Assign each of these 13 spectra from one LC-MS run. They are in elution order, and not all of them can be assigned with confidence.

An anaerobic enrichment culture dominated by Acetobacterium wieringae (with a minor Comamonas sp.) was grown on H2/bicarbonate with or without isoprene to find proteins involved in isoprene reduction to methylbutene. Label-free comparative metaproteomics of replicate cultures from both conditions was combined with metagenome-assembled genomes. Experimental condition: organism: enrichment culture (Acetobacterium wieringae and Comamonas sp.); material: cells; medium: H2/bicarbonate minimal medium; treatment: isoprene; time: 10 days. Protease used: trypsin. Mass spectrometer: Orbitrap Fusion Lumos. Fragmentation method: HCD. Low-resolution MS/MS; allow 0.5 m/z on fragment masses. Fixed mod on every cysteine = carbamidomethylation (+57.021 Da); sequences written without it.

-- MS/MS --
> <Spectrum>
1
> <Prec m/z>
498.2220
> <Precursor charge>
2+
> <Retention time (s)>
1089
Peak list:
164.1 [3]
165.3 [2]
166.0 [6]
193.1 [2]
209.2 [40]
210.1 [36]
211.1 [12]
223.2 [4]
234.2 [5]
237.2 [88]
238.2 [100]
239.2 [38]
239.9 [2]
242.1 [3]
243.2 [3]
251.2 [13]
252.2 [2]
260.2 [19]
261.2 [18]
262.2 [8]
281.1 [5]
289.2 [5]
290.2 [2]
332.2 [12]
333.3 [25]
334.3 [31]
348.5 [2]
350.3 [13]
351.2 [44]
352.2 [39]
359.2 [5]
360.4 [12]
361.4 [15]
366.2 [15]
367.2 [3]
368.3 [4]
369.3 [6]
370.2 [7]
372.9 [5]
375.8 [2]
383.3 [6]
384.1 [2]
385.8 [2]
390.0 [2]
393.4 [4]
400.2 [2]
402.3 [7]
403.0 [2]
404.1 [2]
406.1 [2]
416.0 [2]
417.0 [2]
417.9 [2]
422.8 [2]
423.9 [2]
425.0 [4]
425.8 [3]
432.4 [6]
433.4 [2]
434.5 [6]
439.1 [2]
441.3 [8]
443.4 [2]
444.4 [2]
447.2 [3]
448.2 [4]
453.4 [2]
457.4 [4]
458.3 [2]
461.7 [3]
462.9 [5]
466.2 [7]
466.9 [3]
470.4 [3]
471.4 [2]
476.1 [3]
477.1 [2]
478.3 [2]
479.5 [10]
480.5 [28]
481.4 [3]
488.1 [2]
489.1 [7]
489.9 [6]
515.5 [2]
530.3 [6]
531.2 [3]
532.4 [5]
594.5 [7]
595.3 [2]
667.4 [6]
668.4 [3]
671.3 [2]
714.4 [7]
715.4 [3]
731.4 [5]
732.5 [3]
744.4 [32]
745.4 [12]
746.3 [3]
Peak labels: no ion series assigned
Peptide candidates: no confident match

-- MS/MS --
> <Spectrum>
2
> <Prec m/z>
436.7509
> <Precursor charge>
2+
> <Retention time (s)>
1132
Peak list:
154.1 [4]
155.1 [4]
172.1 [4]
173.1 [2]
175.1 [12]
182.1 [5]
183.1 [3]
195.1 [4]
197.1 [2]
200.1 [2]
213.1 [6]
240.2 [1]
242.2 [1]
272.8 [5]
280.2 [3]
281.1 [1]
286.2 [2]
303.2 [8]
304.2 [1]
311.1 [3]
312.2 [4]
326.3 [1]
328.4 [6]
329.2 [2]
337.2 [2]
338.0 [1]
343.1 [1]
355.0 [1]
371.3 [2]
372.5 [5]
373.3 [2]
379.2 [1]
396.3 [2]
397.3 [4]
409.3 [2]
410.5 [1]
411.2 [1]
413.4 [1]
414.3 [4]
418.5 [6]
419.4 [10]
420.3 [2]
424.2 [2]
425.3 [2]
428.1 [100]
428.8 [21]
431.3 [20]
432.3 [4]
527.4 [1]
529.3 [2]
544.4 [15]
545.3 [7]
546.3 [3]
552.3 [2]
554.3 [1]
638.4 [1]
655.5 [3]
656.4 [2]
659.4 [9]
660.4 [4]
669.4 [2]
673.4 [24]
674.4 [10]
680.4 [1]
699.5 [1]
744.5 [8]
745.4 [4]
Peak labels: y1 +R at 175.1, y2 +K at 303.2, y3 +Q at 431.3, y4 +I at 544.4, y4++ at 272.8, y5 +E at 673.4, y5++ at 337.2, y6 +A at 744.5, b2 +QA at 200.1, y5-H2O at 655.5, b2-H2O at 182.1, b3-H2O at 311.1, b3-NH3 at 312.2, a2 at 172.1, prec-H2O++ at 428.1, y3 M+1 at 432.3, y4 M+1 at 545.3, y5 M+1 at 674.4, y6 M+1 at 745.4
Peptide candidates: {"QAEIQKR": 0.90}

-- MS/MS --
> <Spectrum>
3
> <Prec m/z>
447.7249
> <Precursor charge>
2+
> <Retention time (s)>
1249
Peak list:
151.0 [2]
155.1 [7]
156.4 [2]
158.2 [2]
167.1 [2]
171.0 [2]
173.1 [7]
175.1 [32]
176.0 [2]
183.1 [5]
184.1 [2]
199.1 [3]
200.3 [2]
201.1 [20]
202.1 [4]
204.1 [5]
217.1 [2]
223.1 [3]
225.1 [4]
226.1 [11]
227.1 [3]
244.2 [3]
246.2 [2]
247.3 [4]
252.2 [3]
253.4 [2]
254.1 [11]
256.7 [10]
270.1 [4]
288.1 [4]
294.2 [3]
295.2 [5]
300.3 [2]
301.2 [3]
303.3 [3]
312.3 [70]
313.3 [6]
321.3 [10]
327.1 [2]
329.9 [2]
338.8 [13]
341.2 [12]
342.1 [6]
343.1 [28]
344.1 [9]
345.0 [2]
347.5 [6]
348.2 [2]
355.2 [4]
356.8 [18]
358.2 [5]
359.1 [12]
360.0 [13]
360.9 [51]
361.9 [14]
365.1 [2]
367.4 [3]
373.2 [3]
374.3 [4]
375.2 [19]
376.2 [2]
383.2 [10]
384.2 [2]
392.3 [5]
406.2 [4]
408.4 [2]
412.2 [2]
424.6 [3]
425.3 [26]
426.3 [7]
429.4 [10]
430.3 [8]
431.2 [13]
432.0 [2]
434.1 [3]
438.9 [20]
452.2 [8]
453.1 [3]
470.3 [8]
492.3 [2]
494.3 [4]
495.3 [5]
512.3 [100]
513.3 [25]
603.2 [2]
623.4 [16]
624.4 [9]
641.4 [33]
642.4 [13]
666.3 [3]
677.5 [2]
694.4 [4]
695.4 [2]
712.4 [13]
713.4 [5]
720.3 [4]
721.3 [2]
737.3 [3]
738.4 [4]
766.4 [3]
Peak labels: no ion series assigned
Peptide candidates: none found

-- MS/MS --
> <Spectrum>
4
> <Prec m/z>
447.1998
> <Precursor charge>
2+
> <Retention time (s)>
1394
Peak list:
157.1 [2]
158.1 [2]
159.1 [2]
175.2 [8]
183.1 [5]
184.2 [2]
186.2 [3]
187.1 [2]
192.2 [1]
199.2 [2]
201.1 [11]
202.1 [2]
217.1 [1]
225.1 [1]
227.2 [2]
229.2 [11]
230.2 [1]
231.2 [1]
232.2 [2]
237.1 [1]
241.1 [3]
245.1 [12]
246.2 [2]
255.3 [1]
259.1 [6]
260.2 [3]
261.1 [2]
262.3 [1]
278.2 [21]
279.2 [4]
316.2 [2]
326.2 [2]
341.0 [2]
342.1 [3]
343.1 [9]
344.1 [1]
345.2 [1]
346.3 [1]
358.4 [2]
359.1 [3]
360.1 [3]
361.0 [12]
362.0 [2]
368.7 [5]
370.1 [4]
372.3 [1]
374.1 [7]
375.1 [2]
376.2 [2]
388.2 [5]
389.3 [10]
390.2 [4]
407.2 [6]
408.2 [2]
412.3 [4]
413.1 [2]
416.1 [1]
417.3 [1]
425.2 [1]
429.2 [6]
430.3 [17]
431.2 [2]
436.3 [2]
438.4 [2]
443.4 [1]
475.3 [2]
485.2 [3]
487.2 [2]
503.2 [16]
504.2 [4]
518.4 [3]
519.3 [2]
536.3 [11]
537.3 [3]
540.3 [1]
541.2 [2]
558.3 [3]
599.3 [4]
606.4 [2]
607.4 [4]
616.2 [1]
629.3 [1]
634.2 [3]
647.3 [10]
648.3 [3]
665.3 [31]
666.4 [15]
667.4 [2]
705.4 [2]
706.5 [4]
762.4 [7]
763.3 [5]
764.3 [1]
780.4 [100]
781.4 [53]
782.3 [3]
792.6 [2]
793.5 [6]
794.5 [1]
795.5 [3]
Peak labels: y2 +MK at 278.2, y3 +E at 407.2, y4 +E at 536.3, y5 +E at 665.3, y6 +D at 780.4, b2 +ID at 229.2, b3 +E at 358.4, b4 +E at 487.2, y3-H2O at 389.3, y4-H2O at 518.4, y5-H2O at 647.3, y6-H2O at 762.4, a2 at 201.1, y4 M+1 at 537.3, y5 M+1 at 666.4, y6 M+1 at 781.4
Peptide candidates: {"IDEEEMK": 0.80}

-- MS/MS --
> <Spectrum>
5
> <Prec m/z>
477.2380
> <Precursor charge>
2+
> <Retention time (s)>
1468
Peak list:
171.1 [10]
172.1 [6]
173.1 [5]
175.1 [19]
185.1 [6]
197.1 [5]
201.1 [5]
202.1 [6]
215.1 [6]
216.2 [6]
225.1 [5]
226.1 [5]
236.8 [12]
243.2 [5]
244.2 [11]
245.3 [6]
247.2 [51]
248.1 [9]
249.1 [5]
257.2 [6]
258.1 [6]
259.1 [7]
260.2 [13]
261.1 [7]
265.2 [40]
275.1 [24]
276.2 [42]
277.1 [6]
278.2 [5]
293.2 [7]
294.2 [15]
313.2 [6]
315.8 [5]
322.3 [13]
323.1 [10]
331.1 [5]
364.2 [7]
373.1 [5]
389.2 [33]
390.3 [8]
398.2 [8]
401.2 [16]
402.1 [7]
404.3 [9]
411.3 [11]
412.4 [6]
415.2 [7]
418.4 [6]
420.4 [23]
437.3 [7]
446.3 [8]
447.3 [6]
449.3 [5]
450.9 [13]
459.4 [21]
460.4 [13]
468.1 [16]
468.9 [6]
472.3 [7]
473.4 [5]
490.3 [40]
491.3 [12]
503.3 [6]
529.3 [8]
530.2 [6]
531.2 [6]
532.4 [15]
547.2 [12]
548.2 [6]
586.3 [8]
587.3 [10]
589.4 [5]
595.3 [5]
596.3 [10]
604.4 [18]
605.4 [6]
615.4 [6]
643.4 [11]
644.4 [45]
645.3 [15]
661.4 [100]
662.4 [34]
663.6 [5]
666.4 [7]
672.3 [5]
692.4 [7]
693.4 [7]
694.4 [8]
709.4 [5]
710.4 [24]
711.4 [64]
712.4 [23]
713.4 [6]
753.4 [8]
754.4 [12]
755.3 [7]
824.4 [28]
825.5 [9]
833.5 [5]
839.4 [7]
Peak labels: y1 +R at 175.1, y2 +T at 276.2, y3 +L at 389.2, y4 +T at 490.3, y5 +N at 604.4, y6 +G at 661.4, y7 +Y at 824.4, y2-H2O at 258.1, y4-H2O at 472.3, y5-H2O at 586.3, y5-NH3 at 587.3, y6-H2O at 643.4, y6-NH3 at 644.4, b2-H2O at 275.1, b5-H2O at 547.2, a2 at 265.2, a3 or y6-H2O++ at 322.3, y3 M+1 at 390.3, y4 M+1 at 491.3, y5 M+1 at 605.4, y6-NH3 M+1 at 645.3, y6 M+1 at 662.4, y7 M+1 at 825.5
Peptide candidates: {"EYGNTLTR": 0.98}

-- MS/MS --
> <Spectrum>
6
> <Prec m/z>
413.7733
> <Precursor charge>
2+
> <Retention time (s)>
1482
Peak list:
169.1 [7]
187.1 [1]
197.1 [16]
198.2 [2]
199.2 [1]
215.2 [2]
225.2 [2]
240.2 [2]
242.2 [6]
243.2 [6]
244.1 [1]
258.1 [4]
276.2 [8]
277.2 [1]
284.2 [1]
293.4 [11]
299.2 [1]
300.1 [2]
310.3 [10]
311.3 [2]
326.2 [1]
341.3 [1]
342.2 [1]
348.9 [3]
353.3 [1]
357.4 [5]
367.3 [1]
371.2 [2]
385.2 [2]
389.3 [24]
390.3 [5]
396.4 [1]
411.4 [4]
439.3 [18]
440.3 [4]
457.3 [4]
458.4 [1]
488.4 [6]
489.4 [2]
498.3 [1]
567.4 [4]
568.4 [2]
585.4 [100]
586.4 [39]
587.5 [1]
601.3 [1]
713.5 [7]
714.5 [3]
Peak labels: y2 +EK at 276.2, y3 +L at 389.3, y4 +V at 488.4, y5 +P at 585.4, y5++ at 293.4, y6 +K at 713.5, y6++ at 357.4, b2 +IK at 242.2, y2-H2O at 258.1, y5-H2O at 567.4, b2-NH3 at 225.2, y3 M+1 at 390.3, y4 M+1 at 489.4, y5 M+1 at 586.4, y6 M+1 at 714.5
Peptide candidates: {"IKPVLEK": 0.85}

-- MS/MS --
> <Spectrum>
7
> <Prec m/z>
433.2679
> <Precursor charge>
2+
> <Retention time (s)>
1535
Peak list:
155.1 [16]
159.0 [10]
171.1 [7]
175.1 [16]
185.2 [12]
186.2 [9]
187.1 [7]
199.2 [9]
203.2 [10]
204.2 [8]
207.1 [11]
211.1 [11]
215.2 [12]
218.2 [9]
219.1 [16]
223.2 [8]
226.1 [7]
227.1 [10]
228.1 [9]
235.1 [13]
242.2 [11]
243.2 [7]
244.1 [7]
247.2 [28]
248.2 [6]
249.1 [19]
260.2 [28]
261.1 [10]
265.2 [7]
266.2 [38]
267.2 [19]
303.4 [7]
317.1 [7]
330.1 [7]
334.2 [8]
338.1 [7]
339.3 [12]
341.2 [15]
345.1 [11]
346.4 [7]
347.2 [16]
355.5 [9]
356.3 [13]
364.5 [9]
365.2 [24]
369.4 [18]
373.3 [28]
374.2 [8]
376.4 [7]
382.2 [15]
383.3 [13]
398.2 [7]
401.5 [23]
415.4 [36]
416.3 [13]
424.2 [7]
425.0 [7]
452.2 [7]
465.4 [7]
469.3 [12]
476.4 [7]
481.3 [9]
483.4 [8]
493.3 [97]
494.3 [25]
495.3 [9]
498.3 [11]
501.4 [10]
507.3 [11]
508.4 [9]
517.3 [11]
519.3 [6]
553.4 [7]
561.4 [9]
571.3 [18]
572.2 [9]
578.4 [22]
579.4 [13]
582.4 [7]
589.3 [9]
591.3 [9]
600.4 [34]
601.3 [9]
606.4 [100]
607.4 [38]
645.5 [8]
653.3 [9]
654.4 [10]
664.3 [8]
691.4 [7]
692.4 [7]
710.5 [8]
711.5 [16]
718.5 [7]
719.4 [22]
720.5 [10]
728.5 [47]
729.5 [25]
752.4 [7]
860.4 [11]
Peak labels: y2 +LK at 260.2, y3 +L at 373.3, y4 +Q at 501.4, y5 +V at 600.4, y6 +Q at 728.5, b2 +HQ at 266.2, b3 +V at 365.2, b4 +Q at 493.3, b5 +L at 606.4, b6 +L at 719.4, y2-H2O at 242.2, y3-NH3 at 356.3, y4-H2O at 483.4, y5-H2O at 582.4, y6-H2O at 710.5, y6-NH3 at 711.5, b2-NH3 at 249.1, b3-H2O at 347.2, b5-NH3 at 589.3, a6 at 691.4, y3 M+1 at 374.2, b4 M+1 at 494.3, y5 M+1 at 601.3, b5 M+1 at 607.4, b6 M+1 at 720.5, y6 M+1 at 729.5
Peptide candidates: {"HQVQLLK": 0.95}

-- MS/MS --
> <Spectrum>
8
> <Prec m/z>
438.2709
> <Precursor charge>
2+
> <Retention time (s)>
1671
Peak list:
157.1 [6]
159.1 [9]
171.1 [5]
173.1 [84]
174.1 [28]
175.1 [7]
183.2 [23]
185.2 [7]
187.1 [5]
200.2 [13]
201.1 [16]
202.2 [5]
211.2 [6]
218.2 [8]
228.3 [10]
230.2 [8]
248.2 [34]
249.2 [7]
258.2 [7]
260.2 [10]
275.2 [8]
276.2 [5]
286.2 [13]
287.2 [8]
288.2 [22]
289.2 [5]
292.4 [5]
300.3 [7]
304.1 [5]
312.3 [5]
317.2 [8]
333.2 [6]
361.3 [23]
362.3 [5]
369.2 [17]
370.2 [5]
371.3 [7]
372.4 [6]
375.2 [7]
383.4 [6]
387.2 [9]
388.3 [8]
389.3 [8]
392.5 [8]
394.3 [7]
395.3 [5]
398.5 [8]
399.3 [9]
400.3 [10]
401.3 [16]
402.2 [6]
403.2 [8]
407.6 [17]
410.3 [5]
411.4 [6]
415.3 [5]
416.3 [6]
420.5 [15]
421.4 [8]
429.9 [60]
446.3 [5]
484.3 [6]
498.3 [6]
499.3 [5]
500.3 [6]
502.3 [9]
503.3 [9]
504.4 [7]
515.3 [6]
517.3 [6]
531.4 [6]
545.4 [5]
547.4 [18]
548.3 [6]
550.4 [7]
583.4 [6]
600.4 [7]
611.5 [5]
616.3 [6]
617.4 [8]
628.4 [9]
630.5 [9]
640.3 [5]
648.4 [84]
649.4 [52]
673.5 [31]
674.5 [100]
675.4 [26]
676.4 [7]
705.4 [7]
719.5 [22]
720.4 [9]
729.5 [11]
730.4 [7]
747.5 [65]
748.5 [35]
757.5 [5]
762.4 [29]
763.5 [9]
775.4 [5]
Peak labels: y2 +TK at 248.2, y3 +L at 361.3, y4 +W at 547.4, y5 +T at 648.4, y6 +V at 747.5, b2 +KV at 228.3, b4 +TW at 515.3, b5 +L at 628.4, b6 +T at 729.5, y2-H2O at 230.2, b2-NH3 at 211.2, b3-NH3 at 312.3, b4-NH3 at 498.3, b5-NH3 at 611.5, a2 at 200.2, imm W at 159.1, y3 M+1 at 362.3, y4 M+1 at 548.3, y6 M+1 at 748.5
Peptide candidates: {"KVTWLTK": 0.90}

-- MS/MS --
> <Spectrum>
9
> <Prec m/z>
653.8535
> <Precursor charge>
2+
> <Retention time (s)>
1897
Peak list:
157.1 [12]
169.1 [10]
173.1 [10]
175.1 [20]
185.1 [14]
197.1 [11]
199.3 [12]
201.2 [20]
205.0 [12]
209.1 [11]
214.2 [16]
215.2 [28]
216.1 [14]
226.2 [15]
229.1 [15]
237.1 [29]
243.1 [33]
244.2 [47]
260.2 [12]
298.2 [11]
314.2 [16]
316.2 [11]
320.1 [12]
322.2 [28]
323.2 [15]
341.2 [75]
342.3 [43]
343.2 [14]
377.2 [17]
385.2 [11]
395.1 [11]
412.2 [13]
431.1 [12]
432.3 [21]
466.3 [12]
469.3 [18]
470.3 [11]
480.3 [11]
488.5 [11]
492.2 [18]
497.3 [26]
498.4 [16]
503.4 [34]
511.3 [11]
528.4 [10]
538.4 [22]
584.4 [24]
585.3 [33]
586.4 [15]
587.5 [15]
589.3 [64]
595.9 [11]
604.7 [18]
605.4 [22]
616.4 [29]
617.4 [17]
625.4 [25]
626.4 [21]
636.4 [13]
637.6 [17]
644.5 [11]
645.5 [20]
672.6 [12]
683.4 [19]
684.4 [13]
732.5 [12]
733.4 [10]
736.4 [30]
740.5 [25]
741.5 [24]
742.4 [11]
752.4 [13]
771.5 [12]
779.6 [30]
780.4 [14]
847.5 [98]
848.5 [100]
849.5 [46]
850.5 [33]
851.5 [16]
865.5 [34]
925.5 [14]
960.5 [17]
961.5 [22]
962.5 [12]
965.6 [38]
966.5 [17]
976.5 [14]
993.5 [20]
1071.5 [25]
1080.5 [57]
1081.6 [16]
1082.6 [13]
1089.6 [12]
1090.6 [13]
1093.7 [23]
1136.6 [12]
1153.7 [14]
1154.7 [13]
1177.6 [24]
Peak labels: y2 +IK at 260.2, y4 +AT at 432.3, y5 +A at 503.4, y6 +L at 616.4, y7 +Y at 779.6, y8 +A at 850.5, y9 +D at 965.6, y10 +Q at 1093.7, b2 +VN at 214.2, b5 +QDA at 528.4, b2-NH3 at 197.1, b5-NH3 at 511.3, a3 at 314.2, y7 M+1 at 780.4, y8 M+1 at 851.5, y9 M+1 at 966.5
Peptide candidates: {"VNQDAYLAATIK": 0.99}

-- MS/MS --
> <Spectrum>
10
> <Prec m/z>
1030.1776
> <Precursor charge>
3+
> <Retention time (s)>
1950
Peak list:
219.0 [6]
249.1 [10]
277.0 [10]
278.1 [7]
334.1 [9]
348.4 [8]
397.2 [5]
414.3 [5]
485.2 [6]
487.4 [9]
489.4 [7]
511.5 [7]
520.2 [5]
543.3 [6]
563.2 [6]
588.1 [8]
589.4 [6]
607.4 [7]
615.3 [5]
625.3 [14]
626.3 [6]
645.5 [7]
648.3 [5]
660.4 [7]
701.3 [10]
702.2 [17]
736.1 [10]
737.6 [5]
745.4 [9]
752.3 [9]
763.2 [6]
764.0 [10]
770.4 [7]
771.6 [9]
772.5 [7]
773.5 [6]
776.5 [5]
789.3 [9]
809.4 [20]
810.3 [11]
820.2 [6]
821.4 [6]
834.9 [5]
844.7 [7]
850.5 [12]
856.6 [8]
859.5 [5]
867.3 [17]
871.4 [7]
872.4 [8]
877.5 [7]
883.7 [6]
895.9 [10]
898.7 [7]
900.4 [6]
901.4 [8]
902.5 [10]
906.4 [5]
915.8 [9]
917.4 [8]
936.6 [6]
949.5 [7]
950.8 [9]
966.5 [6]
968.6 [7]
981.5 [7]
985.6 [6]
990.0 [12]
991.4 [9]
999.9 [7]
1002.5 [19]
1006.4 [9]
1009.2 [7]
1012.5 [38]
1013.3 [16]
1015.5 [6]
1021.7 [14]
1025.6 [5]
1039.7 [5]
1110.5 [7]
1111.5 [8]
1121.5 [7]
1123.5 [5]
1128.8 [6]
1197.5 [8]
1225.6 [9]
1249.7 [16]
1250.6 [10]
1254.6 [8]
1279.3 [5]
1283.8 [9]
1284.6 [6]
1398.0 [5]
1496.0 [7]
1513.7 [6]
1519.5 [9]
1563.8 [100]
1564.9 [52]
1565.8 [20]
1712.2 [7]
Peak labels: no ion series assigned
Peptide candidates: no confident match

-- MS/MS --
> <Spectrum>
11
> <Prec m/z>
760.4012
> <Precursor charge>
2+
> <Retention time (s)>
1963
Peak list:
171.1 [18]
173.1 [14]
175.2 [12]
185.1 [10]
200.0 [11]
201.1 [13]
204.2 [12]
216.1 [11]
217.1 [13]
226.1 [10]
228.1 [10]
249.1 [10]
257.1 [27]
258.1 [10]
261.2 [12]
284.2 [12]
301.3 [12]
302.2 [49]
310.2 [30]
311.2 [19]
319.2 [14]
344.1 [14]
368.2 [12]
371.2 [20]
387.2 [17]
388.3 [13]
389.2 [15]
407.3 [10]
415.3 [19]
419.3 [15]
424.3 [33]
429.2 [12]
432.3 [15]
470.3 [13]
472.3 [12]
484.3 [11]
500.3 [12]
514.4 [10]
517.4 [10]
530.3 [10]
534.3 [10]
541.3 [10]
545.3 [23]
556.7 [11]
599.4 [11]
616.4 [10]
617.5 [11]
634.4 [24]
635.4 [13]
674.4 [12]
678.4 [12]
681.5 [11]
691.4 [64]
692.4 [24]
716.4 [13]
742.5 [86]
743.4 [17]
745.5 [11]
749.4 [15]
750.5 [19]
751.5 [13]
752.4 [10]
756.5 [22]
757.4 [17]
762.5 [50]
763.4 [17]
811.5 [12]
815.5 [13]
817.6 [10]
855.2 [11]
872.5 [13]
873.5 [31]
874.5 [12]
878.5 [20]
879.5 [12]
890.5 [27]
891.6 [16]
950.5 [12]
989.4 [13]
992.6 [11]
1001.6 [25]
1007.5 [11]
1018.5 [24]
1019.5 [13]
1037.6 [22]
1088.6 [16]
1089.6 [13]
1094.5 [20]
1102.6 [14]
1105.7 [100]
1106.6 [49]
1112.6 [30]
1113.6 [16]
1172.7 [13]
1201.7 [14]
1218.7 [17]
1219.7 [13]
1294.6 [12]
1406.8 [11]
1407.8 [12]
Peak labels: y2 +YK at 310.2, y3 +N at 424.3, y5 +PL at 634.4, y6 +G at 691.4, y7 +A at 762.5, y8 +Q at 890.5, y9 +Q at 1018.5, y10 +S at 1105.7, y11 +I at 1218.7, y13 +GM at 1406.8, b2 +IG at 171.1, b3 +M at 302.2, b4 +I at 415.3, y5-H2O at 616.4, y6-NH3 at 674.4, y8-NH3 at 873.5, y11-NH3 at 1201.7, b3-H2O at 284.2, b5-H2O at 484.3, b8-H2O at 811.5, a4 at 387.2, y5 M+1 at 635.4, y6 M+1 at 692.4, y7 M+1 at 763.4, y8-NH3 M+1 at 874.5, y8 M+1 at 891.6, y9 M+1 at 1019.5, y10 M+1 at 1106.6, y11 M+1 at 1219.7, y13 M+1 at 1407.8
Peptide candidates: {"IGMISQQAGPLNYK": 0.99}

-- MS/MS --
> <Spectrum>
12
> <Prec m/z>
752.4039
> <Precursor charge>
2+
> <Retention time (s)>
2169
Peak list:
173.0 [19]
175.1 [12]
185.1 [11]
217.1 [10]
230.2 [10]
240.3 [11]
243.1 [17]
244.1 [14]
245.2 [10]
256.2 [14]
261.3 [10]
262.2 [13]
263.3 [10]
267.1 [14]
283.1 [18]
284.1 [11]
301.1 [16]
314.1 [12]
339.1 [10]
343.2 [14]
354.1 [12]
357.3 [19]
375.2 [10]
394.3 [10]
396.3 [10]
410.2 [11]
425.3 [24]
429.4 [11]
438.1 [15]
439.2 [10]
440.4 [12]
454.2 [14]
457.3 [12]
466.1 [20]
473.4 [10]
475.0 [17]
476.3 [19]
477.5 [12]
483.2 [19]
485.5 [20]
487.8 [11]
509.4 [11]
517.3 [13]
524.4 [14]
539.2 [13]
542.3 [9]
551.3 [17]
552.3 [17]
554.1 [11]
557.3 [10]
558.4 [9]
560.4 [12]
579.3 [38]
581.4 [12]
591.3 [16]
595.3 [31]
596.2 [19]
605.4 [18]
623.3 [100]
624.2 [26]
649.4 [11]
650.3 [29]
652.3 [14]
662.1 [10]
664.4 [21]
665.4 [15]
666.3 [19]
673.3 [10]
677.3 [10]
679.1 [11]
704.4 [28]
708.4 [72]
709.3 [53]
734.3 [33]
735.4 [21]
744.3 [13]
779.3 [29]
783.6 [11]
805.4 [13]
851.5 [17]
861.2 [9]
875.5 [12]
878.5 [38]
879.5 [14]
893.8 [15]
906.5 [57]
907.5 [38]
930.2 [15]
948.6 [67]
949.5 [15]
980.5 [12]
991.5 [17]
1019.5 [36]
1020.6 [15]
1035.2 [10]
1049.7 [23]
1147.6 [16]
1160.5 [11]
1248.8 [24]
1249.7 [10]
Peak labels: y1 +R at 175.1, y2 +S at 262.2, y5 +LET at 605.4, y6 +E at 734.3, y7 +A at 805.4, y8 +T at 906.5, y9 +I at 1019.5, y10 +Q at 1147.6, y11 +T at 1248.8, b3 +AAL at 256.2, b4 +T at 357.3, b6-NH3 at 581.4, a5 at 457.3, y8 M+1 at 907.5, y9 M+1 at 1020.6, y11 M+1 at 1249.7
Peptide candidates: {"AALTQITAELETSR": 0.98}

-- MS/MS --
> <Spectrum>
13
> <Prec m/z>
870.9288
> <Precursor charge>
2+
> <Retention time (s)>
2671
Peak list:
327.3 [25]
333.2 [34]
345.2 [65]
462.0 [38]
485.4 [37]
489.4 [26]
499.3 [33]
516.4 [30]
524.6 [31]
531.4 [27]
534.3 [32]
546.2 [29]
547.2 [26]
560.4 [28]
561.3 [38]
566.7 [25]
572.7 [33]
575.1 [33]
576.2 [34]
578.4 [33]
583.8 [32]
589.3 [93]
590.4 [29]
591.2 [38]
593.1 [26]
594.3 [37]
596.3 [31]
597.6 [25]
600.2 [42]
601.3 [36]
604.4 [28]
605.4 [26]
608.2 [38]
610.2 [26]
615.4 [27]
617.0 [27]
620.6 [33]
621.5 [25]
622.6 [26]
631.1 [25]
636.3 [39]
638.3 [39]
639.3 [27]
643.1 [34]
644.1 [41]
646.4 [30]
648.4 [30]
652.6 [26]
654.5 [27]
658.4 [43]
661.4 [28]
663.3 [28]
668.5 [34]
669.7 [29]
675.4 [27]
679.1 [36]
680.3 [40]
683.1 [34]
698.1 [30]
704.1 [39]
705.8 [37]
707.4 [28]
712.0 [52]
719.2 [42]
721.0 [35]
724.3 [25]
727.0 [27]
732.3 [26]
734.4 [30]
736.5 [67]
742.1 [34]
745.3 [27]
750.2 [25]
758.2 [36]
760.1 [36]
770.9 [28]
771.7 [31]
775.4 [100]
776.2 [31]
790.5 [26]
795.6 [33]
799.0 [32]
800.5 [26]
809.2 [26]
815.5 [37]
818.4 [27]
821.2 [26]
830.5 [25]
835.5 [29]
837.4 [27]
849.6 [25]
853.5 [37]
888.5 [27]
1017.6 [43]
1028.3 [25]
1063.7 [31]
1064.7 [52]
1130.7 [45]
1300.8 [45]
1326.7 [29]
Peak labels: no ion series assigned
Peptide candidates: no reliable match